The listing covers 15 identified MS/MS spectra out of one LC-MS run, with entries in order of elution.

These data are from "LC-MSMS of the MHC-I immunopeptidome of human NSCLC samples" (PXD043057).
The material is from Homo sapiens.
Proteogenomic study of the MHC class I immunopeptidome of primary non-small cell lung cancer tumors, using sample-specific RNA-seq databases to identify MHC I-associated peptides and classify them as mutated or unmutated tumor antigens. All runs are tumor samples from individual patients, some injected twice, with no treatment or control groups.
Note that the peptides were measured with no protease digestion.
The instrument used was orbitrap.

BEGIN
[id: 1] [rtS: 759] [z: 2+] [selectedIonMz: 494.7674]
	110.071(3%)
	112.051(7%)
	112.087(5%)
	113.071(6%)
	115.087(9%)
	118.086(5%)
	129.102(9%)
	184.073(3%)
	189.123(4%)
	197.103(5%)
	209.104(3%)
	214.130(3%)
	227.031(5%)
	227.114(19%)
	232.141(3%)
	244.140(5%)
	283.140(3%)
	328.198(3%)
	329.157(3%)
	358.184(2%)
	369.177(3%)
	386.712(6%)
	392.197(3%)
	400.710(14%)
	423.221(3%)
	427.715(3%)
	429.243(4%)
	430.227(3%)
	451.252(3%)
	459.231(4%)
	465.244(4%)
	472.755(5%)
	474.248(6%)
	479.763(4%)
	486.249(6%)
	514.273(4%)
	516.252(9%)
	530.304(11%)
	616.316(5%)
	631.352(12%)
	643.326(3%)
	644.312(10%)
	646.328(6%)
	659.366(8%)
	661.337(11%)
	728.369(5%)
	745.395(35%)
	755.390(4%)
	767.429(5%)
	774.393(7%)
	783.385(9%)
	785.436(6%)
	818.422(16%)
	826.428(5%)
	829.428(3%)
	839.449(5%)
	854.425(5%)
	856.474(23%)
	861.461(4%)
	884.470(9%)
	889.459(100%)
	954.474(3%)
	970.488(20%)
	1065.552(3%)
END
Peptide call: SRNTGQRAV (confidence 0.99)
Theoretical neutral mass: 987.5210 Da
Matched intensity: 36%
Ion assignments:
- 112.087: immonium R-NH3
- 118.086: y1
- 189.123: y2
- 227.114: b2-NH3
- 244.140: b2
- 328.198: y3-NH3
- 358.184: b3
- 392.197: b7-NH3(2+)
- 400.710: b7(2+)
- 427.715: b8-NH3(2+)
- 451.252: y8(2+)
- 459.231: b4
- 486.249: prec-NH3(2+)
- 516.252: b5
- 530.304: y5
- 616.316: a6
- 631.352: y6
- 644.312: b6
- 728.369: y7-NH3
- 745.395: y7
- 783.385: b7-NH3
- 854.425: b8-NH3
- 884.470: y8-NH3

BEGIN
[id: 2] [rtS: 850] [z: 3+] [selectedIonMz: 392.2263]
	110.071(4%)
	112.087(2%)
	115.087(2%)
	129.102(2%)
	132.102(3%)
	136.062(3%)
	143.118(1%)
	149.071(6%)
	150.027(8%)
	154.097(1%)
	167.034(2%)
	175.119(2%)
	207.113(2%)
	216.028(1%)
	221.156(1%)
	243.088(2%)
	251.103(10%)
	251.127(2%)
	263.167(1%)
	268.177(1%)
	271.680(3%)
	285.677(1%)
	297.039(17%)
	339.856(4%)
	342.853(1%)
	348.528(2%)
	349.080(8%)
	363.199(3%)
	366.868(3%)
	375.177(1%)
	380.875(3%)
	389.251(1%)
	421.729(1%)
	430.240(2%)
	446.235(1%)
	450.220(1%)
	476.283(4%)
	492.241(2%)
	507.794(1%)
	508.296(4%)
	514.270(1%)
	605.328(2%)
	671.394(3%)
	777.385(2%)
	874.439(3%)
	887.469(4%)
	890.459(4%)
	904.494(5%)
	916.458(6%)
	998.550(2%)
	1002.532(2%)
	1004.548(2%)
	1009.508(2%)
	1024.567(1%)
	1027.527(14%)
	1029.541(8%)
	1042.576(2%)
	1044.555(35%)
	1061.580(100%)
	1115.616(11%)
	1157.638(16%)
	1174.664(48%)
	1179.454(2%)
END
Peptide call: KRREESTRL (confidence 0.90)
Theoretical neutral mass: 1173.6578 Da
Matched intensity: 19%
Source protein: Tetratricopeptide repeat protein 1 (TTC1, Q99614)
Protein positions: 111-119
Ion assignments:
- 112.087: immonium R-NH3
- 132.102: y1
- 221.156: b3(2+)
- 268.177: b2-NH3
- 285.677: b4(2+)
- 389.251: y3
- 476.283: y4
- 605.328: y5
- 887.469: b7
- 1029.541: y8-NH3
- 1174.664: prec

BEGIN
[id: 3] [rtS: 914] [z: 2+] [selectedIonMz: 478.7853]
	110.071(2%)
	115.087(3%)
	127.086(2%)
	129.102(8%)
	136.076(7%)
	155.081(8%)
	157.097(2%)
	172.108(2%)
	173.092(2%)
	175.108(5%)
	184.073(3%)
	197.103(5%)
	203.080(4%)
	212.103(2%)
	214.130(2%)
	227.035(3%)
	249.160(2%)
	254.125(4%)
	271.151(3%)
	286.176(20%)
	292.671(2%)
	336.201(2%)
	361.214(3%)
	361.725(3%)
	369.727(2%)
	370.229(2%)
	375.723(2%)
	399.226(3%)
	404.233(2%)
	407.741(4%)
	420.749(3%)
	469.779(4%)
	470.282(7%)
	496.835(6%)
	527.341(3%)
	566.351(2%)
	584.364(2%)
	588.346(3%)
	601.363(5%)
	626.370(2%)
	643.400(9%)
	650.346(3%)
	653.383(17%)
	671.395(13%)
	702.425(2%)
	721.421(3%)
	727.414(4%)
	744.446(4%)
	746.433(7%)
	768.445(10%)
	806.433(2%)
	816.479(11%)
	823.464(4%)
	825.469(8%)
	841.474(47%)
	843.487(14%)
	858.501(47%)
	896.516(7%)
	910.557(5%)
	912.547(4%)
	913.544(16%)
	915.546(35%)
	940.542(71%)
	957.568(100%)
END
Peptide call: NRKKGSPGL (confidence 0.99)
Theoretical neutral mass: 955.5563 Da
Matched intensity: 17%
Source protein: Scavenger receptor class F member 1 (SCARF1, Q14162)
Protein positions: 737-745
Ion assignments:
- 254.125: b2-NH3
- 271.151: b2
- 286.176: y3
- 336.201: b6(2+)
- 375.723: b7-H2O(2+)
- 404.233: b8-H2O(2+)
- 469.779: prec-H2O(2+)
- 527.341: b4
- 566.351: b5-H2O
- 584.364: b5
- 643.400: a6
- 653.383: b6-H2O
- 671.395: b6
- 768.445: b7
- 825.469: b8

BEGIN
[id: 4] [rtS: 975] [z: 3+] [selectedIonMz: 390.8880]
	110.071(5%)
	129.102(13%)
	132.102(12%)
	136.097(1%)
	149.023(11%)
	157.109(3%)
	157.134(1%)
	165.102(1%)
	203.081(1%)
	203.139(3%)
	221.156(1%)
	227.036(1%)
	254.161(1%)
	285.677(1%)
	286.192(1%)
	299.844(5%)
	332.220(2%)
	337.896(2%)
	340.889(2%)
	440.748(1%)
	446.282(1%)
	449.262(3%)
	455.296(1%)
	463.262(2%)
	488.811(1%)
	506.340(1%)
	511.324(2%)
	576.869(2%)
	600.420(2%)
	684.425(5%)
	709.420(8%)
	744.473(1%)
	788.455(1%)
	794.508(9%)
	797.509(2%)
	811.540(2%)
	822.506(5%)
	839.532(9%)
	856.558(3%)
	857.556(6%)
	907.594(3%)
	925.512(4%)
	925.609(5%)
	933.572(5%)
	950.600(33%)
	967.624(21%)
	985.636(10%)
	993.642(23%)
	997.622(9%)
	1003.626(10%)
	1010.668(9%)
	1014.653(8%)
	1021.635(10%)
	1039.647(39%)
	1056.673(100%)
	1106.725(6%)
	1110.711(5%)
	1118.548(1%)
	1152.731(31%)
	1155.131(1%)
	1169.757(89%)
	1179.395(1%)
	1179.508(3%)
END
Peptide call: RRFEKAHNL (confidence 0.90)
Theoretical neutral mass: 1169.6418 Da
Matched intensity: 5%
Source protein: Zinc finger protein 276 (ZNF276, Q8N554)
Protein positions: 561-569
Ion assignments:
- 110.071: immonium H
- 132.102: y1
- 157.109: b2(2+)
- 463.262: b7(2+)
- 788.455: b6
- 925.512: b7
Likely also present: RRKERLKAL [z=3] - y2 203.139, y5 600.420, b6 839.532, y7 857.556, b7 967.624

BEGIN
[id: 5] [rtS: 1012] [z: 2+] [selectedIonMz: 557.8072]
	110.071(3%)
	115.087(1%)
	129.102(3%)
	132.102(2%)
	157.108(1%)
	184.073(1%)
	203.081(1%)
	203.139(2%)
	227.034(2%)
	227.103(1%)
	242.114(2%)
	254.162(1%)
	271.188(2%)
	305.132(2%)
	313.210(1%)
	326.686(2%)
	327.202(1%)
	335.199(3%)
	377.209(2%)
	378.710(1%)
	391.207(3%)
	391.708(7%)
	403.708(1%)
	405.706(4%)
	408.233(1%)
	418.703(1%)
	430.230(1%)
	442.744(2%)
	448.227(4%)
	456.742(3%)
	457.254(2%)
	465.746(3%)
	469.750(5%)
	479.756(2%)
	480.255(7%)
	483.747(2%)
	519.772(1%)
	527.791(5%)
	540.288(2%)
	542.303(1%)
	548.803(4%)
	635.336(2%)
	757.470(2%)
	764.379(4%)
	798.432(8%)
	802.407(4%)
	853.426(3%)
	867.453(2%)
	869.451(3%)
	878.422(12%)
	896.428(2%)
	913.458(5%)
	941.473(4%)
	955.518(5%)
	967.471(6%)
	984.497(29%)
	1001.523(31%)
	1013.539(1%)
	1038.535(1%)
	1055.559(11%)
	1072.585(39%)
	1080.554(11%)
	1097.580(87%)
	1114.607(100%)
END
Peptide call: RRRAEENAL (confidence 0.90)
Theoretical neutral mass: 1113.6003 Da
Matched intensity: 30%
Source protein: Desmoplakin (DSP, P15924)
Protein positions: 1267-1275
Ion assignments:
- 132.102: y1
- 203.139: y2
- 313.210: b2
- 326.686: b5-NH3(2+)
- 335.199: b5(2+)
- 391.207: b6-NH3(2+)
- 448.227: b7-NH3(2+)
- 456.742: b7(2+)
- 479.756: y8(2+)
- 483.747: b8-NH3(2+)
- 548.803: prec-H2O(2+)
- 798.432: b6
- 802.407: y7
- 941.473: y8-NH3
- 1114.607: prec

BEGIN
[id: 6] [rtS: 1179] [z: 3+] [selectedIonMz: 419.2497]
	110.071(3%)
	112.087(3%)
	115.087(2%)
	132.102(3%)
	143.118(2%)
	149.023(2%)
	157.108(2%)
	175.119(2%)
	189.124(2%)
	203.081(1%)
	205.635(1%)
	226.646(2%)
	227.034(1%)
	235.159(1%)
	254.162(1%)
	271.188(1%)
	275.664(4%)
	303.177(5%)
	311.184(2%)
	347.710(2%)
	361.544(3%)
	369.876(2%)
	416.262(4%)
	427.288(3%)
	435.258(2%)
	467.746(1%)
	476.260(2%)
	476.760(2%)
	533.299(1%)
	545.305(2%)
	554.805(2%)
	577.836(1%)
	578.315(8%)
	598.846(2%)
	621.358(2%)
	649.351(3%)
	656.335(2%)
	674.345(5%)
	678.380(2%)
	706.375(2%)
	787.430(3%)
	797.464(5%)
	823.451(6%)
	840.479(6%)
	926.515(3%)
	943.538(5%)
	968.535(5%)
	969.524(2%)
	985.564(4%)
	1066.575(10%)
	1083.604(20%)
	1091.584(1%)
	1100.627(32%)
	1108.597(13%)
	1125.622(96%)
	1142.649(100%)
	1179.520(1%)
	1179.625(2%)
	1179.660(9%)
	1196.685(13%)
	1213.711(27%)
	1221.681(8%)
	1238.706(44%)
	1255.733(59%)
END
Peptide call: RRRLEEQRL (confidence 0.90)
Theoretical neutral mass: 1254.7269 Da
Matched intensity: 20%
Source protein: MAP7 domain-containing protein 1 (MAP7D1, Q3KQU3)
Protein positions: 179-187
Ion assignments:
- 112.087: immonium R-NH3
- 132.102: y1
- 157.108: b2(2+)
- 226.646: b3-NH3(2+)
- 235.159: b3(2+)
- 347.710: b5-NH3(2+)
- 416.262: y3
- 476.260: b7-NH3(2+)
- 545.305: y4
- 656.335: y5-H2O
- 674.345: y5
- 787.430: y6
- 823.451: b6-NH3
- 840.479: b6
- 943.538: y7
- 968.535: b7
- 1255.733: prec

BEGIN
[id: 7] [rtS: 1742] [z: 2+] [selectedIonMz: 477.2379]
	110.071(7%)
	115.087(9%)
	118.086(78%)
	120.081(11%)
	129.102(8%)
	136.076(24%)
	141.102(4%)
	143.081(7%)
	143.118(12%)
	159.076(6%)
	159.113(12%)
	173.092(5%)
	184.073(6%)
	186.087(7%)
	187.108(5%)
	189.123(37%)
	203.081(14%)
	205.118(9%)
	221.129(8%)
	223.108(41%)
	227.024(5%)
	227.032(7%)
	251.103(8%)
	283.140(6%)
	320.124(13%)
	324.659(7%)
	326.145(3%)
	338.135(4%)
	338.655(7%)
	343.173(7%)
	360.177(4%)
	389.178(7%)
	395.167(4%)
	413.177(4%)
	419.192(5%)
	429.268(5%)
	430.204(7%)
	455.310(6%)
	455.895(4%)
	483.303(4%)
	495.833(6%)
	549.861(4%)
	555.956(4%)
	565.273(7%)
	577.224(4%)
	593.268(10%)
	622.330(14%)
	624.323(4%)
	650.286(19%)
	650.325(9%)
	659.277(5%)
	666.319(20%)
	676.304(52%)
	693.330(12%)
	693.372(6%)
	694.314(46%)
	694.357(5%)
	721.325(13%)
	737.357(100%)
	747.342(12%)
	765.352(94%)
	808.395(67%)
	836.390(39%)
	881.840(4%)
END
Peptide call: DARSYTAAV (confidence 0.99)
Theoretical neutral mass: 952.4614 Da
Matched intensity: 70%
Source protein: Phosphatidylinositol-3,5-bisphosphate 3-phosphatase MTMR4 (MTMR4, Q9NYA4)
Protein positions: 310-318
Ion assignments:
- 115.087: internal AA-CO
- 118.086: y1
- 136.076: immonium Y
- 143.081: internal AA
- 159.076: a2
- 173.092: internal TA
- 189.123: y2
- 223.108: internal SY-CO
- 251.103: internal SY
- 326.145: b3-NH3
- 338.655: b6-H2O(2+)
- 343.173: b3
- 413.177: b4-NH3
- 430.204: b4
- 565.273: a5
- 593.268: b5
- 666.319: a6
- 676.304: b6-H2O
- 694.314: b6
- 737.357: a7
- 747.342: b7-H2O
- 765.352: b7
- 808.395: a8
- 836.390: b8

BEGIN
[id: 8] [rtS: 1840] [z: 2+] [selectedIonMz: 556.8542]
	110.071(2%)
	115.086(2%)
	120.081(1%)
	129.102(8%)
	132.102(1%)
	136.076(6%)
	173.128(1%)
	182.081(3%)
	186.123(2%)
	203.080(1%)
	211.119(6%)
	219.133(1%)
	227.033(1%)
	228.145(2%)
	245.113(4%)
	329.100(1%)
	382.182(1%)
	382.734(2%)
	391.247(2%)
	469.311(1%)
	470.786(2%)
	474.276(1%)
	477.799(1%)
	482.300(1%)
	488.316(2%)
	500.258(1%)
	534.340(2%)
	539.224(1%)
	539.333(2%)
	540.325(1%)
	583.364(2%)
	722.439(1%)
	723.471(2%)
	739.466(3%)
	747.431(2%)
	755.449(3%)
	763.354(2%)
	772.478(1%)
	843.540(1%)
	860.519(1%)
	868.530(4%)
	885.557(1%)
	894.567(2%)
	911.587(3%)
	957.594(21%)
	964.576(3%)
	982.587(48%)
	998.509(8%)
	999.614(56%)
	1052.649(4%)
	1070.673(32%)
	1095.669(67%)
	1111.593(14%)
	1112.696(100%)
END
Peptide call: ARIQRRISI (confidence 0.90)
Theoretical neutral mass: 1111.6938 Da
Matched intensity: 30%
Ion assignments:
- 132.102: y1
- 211.119: b2-NH3
- 219.133: y2
- 228.145: b2
- 382.734: b6-NH3(2+)
- 391.247: b6(2+)
- 482.300: b8-H2O(2+)
- 488.316: y4
- 755.449: y6-NH3
- 772.478: y6
- 868.530: y7-NH3
- 885.557: y7
- 894.567: b7
- 964.576: b8-NH3
- 1112.696: prec

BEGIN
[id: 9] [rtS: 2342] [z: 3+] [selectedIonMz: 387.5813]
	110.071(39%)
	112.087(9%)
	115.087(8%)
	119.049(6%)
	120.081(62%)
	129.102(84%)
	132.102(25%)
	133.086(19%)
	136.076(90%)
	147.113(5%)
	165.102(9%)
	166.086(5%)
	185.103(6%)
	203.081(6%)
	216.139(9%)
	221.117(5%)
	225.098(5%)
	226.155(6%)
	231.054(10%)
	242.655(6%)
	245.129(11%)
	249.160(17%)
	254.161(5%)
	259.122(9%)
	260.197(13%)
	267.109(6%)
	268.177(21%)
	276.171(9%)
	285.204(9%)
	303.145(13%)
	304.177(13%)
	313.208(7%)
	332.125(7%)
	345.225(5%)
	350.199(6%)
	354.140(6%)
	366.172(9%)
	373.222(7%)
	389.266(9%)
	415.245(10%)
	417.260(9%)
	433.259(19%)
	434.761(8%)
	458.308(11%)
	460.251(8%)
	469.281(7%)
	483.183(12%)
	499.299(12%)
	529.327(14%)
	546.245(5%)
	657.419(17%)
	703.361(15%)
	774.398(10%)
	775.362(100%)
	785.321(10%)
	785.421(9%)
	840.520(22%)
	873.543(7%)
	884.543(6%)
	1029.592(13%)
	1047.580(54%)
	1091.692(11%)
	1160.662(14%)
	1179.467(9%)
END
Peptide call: KRFPKPFKL (confidence 0.99)
Theoretical neutral mass: 1159.7230 Da
Matched intensity: 18%
Source protein: Zinc finger protein 469 (ZNF469, Q96JG9)
Protein positions: 3344-3352
Ion assignments:
- 112.087: immonium R-NH3
- 120.081: immonium F
- 132.102: y1
- 260.197: y2
- 268.177: b2-NH3
- 285.204: b2
- 415.245: b3-NH3
- 529.327: b4
- 657.419: b5

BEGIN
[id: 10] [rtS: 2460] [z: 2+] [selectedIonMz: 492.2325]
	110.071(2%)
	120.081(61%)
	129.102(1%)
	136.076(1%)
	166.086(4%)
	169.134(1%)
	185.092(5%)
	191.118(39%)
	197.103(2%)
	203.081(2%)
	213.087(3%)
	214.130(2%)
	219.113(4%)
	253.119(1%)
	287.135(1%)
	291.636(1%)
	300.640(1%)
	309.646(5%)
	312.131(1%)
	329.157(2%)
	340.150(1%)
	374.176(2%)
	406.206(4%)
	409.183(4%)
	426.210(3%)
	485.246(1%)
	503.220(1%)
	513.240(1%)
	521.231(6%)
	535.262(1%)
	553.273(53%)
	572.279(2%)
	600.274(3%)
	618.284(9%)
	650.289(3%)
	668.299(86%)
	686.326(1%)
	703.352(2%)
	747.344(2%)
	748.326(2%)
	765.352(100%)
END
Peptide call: AFPDGRSSF (confidence 0.99)
Theoretical neutral mass: 982.4508 Da
Matched intensity: 89%
Source protein: Solute carrier family 15 member 3 (SLC15A3, Q8IY34)
Protein positions: 122-130
Ion assignments:
- 120.081: immonium F
- 166.086: y1
- 185.092: internal PD-CO
- 191.118: a2
- 213.087: internal PD
- 214.130: internal GR
- 219.113: b2
- 253.119: y2
- 329.157: internal DGR
- 340.150: y3
- 374.176: y7-H2O(2+)
- 426.210: internal PDGR
- 513.240: internal PDGRS
- 535.262: y5-H2O
- 553.273: y5
- 600.274: internal PDGRSS
- 650.289: y6-H2O
- 668.299: y6
- 747.344: y7-H2O
- 748.326: y7-NH3
- 765.352: y7

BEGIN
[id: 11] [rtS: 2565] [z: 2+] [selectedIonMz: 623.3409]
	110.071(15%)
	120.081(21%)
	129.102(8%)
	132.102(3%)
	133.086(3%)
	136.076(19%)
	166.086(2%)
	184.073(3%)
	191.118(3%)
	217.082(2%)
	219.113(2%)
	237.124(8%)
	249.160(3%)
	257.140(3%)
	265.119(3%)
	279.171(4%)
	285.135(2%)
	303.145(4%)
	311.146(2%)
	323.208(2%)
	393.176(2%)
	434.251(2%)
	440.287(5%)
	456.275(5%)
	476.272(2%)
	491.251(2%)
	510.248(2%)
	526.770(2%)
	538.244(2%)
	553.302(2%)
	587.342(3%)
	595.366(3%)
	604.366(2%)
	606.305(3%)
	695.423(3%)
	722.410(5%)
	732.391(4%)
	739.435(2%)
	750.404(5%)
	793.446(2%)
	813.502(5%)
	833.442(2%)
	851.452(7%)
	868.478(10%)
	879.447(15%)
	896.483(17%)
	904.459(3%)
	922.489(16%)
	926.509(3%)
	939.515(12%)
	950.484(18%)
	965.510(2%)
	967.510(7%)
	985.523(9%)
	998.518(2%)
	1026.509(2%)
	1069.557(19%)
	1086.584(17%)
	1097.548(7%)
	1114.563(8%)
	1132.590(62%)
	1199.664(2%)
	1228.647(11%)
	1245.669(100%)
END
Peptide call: YRRKYEAFL (confidence 0.99)
Theoretical neutral mass: 1244.6666 Da
Matched intensity: 43%
Source protein: Unconventional myosin-Ic (MYO1C, O00159)
Protein positions: 664-672
Ion assignments:
- 120.081: immonium F
- 132.102: y1
- 136.076: immonium Y
- 279.171: y2
- 303.145: b2-NH3
- 476.272: b3
- 587.342: b4-NH3
- 604.366: b4
- 750.404: b5-NH3
- 879.447: b6-NH3
- 926.509: y7
- 939.515: a7
- 950.484: b7-NH3
- 967.510: b7
- 1097.548: b8-NH3
- 1245.669: prec

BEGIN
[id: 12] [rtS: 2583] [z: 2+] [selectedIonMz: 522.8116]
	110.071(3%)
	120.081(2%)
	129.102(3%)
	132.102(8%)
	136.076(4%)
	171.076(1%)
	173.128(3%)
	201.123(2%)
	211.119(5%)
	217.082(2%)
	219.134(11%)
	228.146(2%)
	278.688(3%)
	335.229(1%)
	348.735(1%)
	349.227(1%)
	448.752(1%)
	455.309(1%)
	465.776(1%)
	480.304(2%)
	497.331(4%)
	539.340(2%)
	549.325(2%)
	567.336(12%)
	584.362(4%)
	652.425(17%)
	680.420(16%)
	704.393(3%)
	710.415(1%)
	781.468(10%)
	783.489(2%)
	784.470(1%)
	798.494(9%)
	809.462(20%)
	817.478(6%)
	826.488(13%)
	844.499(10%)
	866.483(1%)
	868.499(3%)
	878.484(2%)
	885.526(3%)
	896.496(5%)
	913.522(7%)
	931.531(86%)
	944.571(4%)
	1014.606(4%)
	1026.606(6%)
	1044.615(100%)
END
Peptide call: ARLRSLESL (confidence 0.99)
Theoretical neutral mass: 1043.6087 Da
Matched intensity: 57%
Source protein: Plectin (PLEC, Q15149)
Protein positions: 747-755
Ion assignments:
- 132.102: y1
- 201.123: y2-H2O
- 211.119: b2-NH3
- 219.134: y2
- 228.146: b2
- 349.227: b6(2+)
- 448.752: b8-NH3(2+)
- 480.304: b4-NH3
- 497.331: b4
- 567.336: b5-NH3
- 584.362: b5
- 680.420: b6-NH3
- 704.393: y6
- 798.494: a7
- 809.462: b7-NH3
- 817.478: y7
- 826.488: b7
- 885.526: a8
- 896.496: b8-NH3
- 913.522: b8
- 1044.615: prec

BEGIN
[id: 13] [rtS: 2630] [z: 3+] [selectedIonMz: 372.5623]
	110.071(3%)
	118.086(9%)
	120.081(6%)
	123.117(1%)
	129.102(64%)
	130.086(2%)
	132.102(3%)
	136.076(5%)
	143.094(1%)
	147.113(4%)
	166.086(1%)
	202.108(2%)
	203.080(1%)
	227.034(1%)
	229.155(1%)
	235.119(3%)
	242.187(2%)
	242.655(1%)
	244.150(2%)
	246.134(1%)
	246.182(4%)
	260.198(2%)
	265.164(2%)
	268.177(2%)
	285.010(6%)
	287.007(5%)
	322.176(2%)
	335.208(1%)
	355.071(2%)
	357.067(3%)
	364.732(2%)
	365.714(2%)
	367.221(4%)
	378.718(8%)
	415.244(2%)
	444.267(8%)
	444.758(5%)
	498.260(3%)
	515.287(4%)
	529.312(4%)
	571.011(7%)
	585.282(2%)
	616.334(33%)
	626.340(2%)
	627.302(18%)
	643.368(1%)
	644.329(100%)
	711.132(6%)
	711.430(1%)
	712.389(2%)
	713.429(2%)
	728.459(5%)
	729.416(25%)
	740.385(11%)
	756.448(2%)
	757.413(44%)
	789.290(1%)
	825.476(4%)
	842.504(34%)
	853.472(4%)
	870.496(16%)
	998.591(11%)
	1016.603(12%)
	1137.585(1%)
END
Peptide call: RRAMELLKV (confidence 0.99)
Theoretical neutral mass: 1114.6645 Da
Matched intensity: 61%
Source protein: Large ribosomal subunit protein eL36 (RPL36, Q9Y3U8)
Protein positions: 55-63
Ion assignments:
- 118.086: y1
- 229.155: y2-NH3
- 242.187: internal LK
- 246.182: y2
- 367.221: b3-NH3
- 498.260: b4-NH3
- 515.287: b4
- 616.334: a5
- 627.302: b5-NH3
- 644.329: b5
- 729.416: a6
- 740.385: b6-NH3
- 757.413: b6
- 842.504: a7
- 853.472: b7-NH3
- 870.496: b7
- 998.591: b8

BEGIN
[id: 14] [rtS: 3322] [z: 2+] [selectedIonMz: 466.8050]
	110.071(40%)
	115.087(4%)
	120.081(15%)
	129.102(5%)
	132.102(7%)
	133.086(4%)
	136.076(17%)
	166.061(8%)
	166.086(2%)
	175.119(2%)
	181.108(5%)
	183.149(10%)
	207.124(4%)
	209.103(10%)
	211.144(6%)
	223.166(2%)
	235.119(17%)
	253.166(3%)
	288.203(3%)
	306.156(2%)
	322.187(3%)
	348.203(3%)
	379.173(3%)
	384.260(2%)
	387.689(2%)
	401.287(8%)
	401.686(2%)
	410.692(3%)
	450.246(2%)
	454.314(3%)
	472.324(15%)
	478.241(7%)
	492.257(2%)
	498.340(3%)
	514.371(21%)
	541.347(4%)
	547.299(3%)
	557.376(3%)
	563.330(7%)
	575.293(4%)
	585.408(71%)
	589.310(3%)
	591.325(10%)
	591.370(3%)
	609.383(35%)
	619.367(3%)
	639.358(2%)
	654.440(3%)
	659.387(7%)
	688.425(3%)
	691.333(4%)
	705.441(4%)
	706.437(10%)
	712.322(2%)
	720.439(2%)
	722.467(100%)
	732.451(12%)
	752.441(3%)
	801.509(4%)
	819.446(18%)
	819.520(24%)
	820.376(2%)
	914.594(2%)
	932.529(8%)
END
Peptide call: LPHAILRL (confidence 0.98)
Theoretical neutral mass: 931.5967 Da
Matched intensity: 59%
Ion assignments:
- 110.071: immonium H
- 132.102: y1
- 181.108: internal HA-CO
- 183.149: a2
- 207.124: internal PH-CO
- 209.103: internal HA
- 211.144: b2
- 235.119: internal PH
- 288.203: y2
- 306.156: internal PHA
- 322.187: internal HAI
- 348.203: b3
- 384.260: y3-NH3
- 401.287: y3
- 454.314: internal AILR
- 514.371: y4
- 585.408: y5
- 688.425: internal PHAILR
- 705.441: y6-NH3
- 722.467: y6
- 801.509: b7
- 819.520: y7

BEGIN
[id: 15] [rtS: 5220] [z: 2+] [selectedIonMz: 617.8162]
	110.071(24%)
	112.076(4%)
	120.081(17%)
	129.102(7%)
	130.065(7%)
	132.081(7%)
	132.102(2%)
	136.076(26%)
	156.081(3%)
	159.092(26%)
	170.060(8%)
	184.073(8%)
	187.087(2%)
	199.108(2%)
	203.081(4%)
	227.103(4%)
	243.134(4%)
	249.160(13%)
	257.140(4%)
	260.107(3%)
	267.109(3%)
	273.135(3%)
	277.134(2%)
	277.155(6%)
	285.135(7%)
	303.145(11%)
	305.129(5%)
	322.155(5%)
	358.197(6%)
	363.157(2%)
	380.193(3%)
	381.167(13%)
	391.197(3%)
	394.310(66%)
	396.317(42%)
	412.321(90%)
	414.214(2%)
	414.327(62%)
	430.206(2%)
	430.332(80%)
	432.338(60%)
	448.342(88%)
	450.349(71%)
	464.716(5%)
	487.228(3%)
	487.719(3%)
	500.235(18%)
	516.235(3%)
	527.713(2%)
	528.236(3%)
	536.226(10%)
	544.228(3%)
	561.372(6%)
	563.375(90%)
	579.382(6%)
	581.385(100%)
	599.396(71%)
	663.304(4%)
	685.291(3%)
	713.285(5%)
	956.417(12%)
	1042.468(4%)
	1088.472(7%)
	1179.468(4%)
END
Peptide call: IYNWILEHF (confidence 0.85)
Theoretical neutral mass: 1233.6182 Da
Matched intensity: 12%
Source protein: Forkhead box protein N3 (FOXN3, O00409)
Protein positions: 140-148
Ion assignments:
- 110.071: immonium H
- 120.081: immonium F
- 136.076: immonium Y
- 159.092: immonium W
- 249.160: a2
- 273.135: y4(2+)
- 277.155: b2
- 285.135: y2-H2O
- 303.145: y2
- 391.197: b3